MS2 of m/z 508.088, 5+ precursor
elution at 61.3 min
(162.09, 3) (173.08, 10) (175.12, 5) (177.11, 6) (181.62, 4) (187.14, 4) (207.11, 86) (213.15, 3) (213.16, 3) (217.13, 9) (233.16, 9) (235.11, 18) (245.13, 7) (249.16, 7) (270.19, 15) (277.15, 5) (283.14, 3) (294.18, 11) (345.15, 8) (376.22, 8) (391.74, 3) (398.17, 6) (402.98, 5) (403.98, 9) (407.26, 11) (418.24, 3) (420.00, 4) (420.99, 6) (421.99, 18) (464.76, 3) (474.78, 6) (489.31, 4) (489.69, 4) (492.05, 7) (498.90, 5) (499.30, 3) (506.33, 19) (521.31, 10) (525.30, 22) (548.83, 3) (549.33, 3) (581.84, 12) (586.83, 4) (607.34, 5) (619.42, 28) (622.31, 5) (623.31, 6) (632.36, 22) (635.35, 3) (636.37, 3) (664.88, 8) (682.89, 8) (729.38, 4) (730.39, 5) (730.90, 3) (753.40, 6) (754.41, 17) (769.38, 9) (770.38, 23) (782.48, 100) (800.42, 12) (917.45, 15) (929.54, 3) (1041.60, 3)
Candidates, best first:
  LKSGTRVALDMTTLTIMRYLPR (prob. 90%)
Modified residues: none
Monoisotopic mass: 2535.4029 Da
Share of listed intensity explained: 14%
Backbone bonds with an ion: 8 of 21
Order taken from the database: L1-D10, M17-P21
Labelled peaks:
(162.09, 3)(?) (173.08, 10)(?) (175.12, 5)(y1) (177.11, 6)(?) (181.62, 4)(?) (187.14, 4)(?) (207.11, 86)(?) (213.15, 3)(?) (213.16, 3)(?) (217.13, 9)(?) (233.16, 9)(?) (235.11, 18)(?) (245.13, 7)(?) (249.16, 7)(?) (270.19, 15)(?) (277.15, 5)(?) (283.14, 3)(?) (294.18, 11)(?) (345.15, 8)(?) (376.22, 8)(?) (391.74, 3)(?) (398.17, 6)(?) (402.98, 5)(?) (403.98, 9)(?) (407.26, 11)(?) (418.24, 3)(y6^2+) (420.00, 4)(?) (420.99, 6)(?) (421.99, 18)(?) (464.76, 3)(?) (474.78, 6)(y7^2+) (489.31, 4)(?) (489.69, 4)(?) (492.05, 7)(?) (498.90, 5)(?) (499.30, 3)(?) (506.33, 19)(?) (521.31, 10)(b10^2+) (525.30, 22)(y8^2+) (548.83, 3)(?) (549.33, 3)(?) (581.84, 12)(y9^2+) (586.83, 4)(b11^2+) (607.34, 5)(?) (619.42, 28)(?) (622.31, 5)(?) (623.31, 6)(?) (632.36, 22)(y10^2+) (635.35, 3)(?) (636.37, 3)(?) (664.88, 8)(?) (682.89, 8)(y11^2+) (729.38, 4)(?) (730.39, 5)(?) (730.90, 3)(?) (753.40, 6)(?) (754.41, 17)(?) (769.38, 9)(?) (770.38, 23)(?) (782.48, 100)(?) (800.42, 12)(?) (917.45, 15)(?) (929.54, 3)(?) (1041.60, 3)(b10)
Apparently also in the isolation window: SFYIVLFK [z=2] - b2 235.11, y2 294.18, b3 398.17, y3 407.26, y4 506.33, y5 619.42, y6 782.48, y7 929.54

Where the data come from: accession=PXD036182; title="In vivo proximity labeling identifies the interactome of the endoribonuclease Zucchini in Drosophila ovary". Sample from Drosophila melanogaster. Sample details: material: ovary; extract: streptavidin-enriched biotinylated peptides. The protein sample was treated with trypsin for digestion. Instrument used: Orbitrap Eclipse. Fragmentation used: HCD.